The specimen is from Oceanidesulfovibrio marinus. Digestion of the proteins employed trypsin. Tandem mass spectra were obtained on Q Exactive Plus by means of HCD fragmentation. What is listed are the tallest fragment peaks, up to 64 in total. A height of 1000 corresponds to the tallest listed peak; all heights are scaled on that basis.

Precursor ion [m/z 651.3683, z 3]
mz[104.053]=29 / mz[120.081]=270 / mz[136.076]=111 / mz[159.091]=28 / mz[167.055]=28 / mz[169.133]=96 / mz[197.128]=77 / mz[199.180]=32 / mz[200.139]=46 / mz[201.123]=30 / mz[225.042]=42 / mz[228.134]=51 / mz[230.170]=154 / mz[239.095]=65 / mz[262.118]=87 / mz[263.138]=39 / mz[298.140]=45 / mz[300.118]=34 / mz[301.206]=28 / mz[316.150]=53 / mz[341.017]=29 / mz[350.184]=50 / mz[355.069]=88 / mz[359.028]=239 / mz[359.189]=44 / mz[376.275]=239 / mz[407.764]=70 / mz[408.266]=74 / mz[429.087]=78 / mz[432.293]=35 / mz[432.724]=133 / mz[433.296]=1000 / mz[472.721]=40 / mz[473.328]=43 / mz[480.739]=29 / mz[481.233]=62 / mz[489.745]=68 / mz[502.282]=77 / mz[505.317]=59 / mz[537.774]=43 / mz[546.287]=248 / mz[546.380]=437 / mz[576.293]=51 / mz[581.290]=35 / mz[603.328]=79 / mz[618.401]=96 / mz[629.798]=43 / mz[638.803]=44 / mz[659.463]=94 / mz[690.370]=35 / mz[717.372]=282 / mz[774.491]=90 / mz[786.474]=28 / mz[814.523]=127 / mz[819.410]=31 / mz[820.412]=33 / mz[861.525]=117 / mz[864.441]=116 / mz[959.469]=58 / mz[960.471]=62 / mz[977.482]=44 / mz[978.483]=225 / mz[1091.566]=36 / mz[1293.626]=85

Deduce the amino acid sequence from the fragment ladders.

Neutral mass 1951.083 Da (precursor m/z 651.3683, 3+).

In the y series, reading runs from the C-terminus and begins at water plus a proton (19.018):
y1 376.275: +357.257 = K(+229.16)
y2 433.296: +57.021 = G
y3 546.380: +113.084 = L/I
y4 659.463: +113.083 = L/I
y5 774.491: +115.028 = D
y6 861.525: +87.034 = S
MH+ exceeds the last y ion by 1090.57, corresponding to a stretch that the mass alone does not identify

For the b series, read from the N-terminus and start from a proton (1.007):
b1 301.206: +300.199 = A with the terminal +229.16
b3 502.282: +201.076 = a gap that could be N + S
b4 603.328: +101.046 = T
b5 717.372: +114.044 = N
b6 864.441: +147.069 = F
b7 978.483: +114.042 = N
b8 1091.566: +113.083 = L/I
b10 1293.626: +202.060 = a gap that could be A + M, or D + S

Together the steps give [+229.1629]-A[201.076 Da]TNFNLSDLLGK[+229.1629], with each open stretch written as its mass. Read L as L or I.

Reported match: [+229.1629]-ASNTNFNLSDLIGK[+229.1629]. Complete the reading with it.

- SN: calculated 201.075, observed 201.076
Its calculated mass is 1951.078 Da, and the precursor gives 1951.083.

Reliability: 99%
Annotated peaks: F immonium at 120.081 | internal-NL-CO at 200.139 | internal-LS at 201.123 | internal-NL at 228.134 | whole tag at 230.170 | internal-NF at 262.118 | internal-LSD-H2O at 298.140 | b1+ at 301.206 | internal-LSD at 316.150 | y1+ at 376.275 | y2+ at 433.296 | b3+ at 502.282 | y3+ at 546.380 | b4+ at 603.328 | y4+ at 659.463 | b5+ at 717.372 | y5+ at 774.491 | y6+ at 861.525 | b6+ at 864.441 | b7-H2O+ at 960.471 | b7+ at 978.483 | b8+ at 1091.566 | b10+ at 1293.626